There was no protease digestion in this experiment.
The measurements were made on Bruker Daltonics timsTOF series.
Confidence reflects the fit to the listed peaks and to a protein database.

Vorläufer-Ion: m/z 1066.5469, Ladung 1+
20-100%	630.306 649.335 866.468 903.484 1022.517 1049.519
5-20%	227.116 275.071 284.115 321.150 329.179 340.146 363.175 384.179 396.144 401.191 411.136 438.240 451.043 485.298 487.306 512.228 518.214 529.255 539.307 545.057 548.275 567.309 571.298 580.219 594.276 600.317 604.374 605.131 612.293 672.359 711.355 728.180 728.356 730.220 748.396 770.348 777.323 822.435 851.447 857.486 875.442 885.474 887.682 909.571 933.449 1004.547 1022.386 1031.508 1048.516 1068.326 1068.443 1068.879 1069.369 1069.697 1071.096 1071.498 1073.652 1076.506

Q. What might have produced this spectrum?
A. AETVQTVRY
Reliability: confident
Could also be: none close

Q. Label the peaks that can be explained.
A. {"866.468": "y7", "529.255": "b5", "630.306": "b6 +T", "885.474": "b8 +VR", "748.396": "y6-NH3", "512.228": "b5-NH3", "612.293": "b6-H2O", "857.486": "a8", "1049.519": "parent-NH3", "329.179": "int(TVQ)"}

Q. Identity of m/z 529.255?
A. The ion b5 gives the peak at m/z 529.255; it corresponds to the first 5 residues (AETVQ), charge 1+.

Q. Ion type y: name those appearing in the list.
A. y7.